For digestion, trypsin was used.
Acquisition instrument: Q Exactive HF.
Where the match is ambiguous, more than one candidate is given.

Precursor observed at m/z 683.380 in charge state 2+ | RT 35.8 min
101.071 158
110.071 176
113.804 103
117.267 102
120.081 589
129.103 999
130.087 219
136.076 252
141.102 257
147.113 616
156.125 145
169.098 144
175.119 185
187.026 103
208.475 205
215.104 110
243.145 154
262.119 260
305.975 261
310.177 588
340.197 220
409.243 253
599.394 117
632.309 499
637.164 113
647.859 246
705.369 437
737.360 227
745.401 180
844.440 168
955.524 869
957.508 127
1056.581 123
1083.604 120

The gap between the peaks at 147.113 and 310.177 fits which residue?
A residue mass of 163.063, that of tyrosine (Y), matches the observed gap of 163.064.

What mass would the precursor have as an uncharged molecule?
A neutral mass of 1364.745 Da follows from (m/z − 1.00728) × 2.

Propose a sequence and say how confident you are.
APNKGTFQIVYK (confident)

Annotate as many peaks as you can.
147.113 (y1) | 310.177 (y2) | 409.243 (y3) | 955.524 (y8) | 1083.604 (y9) | 647.859 (y11(2+)) | 169.098 (b2) | 844.440 (b8) | 957.508 (b9) | 1056.581 (b10) | 129.103 (y1-18) | 130.087 (y1-17) | 141.102 (a2) | 243.145 (internal NK) | 340.197 (internal PNK) | 101.071 (immonium Q) | 120.081 (immonium F) | 136.076 (immonium Y)

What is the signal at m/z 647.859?
The peak at m/z 647.859 belongs to y11(2+), i.e. the last 11 residues (PNKGTFQIVYK), charge 2+.

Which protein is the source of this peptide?
THUMP domain-containing protein 1 (THUMPD1, Q9NXG2), residues 190 to 201.

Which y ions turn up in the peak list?
y1, y2, y3, y8, y9 and y11.

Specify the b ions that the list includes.
b2, b8, b9 and b10.